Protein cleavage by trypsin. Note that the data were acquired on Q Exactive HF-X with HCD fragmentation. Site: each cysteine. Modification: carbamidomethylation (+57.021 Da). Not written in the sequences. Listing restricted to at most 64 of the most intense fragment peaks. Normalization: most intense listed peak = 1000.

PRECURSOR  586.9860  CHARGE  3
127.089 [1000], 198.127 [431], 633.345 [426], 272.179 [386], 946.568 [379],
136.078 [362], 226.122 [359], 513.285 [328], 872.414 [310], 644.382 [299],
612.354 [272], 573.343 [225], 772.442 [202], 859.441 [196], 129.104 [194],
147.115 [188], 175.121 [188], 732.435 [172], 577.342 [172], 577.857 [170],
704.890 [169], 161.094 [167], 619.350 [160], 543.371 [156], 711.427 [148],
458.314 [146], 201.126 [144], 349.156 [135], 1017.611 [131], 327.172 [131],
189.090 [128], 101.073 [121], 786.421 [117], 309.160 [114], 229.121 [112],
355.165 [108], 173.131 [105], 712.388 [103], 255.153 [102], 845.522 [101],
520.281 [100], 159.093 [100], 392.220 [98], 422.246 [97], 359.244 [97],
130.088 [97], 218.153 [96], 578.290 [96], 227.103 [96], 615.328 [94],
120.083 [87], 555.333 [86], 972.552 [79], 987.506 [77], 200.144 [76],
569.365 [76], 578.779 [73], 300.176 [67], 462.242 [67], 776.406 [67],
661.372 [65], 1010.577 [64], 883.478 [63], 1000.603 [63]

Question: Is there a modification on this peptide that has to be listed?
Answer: No, none to report.

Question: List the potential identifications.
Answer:
* FRDLTPEQQADVIAR (prob. 99%)

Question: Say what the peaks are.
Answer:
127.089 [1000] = ?, 198.127 [431] = ?, 633.345 [426] = b5, 272.179 [386] = ?, 946.568 [379] = ?,
136.078 [362] = ?, 226.122 [359] = ?, 513.285 [328] = ?, 872.414 [310] = ?, 644.382 [299] = y6,
612.354 [272] = ?, 573.343 [225] = y5, 772.442 [202] = y7, 859.441 [196] = b7, 129.104 [194] = ?,
147.115 [188] = ?, 175.121 [188] = y1, 732.435 [172] = ?, 577.342 [172] = ?, 577.857 [170] = ?,
704.890 [169] = ?, 161.094 [167] = ?, 619.350 [160] = ?, 543.371 [156] = ?, 711.427 [148] = ?,
458.314 [146] = y4, 201.126 [144] = ?, 349.156 [135] = ?, 1017.611 [131] = ?, 327.172 [131] = ?,
189.090 [128] = ?, 101.073 [121] = immonium Q, 786.421 [117] = ?, 309.160 [114] = ?, 229.121 [112] = ?,
355.165 [108] = internal PEQ, 173.131 [105] = ?, 712.388 [103] = b6-H2O, 255.153 [102] = ?, 845.522 [101] = ?,
520.281 [100] = ?, 159.093 [100] = ?, 392.220 [98] = ?, 422.246 [97] = ?, 359.244 [97] = y3,
130.088 [97] = ?, 218.153 [96] = ?, 578.290 [96] = ?, 227.103 [96] = ?, 615.328 [94] = b5-H2O,
120.083 [87] = immonium F, 555.333 [86] = y5-H2O, 972.552 [79] = ?, 987.506 [77] = b8, 200.144 [76] = ?,
569.365 [76] = ?, 578.779 [73] = ?, 300.176 [67] = ?, 462.242 [67] = ?, 776.406 [67] = ?,
661.372 [65] = ?, 1010.577 [64] = ?, 883.478 [63] = y8-NH3, 1000.603 [63] = ?
Looks chimeric with: AYNLVVPPSGR, charge 2, m/z 586.83; its peaks: 349.156 [b3]; 462.242 [b4]; 513.285 [y5]; 612.354 [y6]; 711.427 [y7]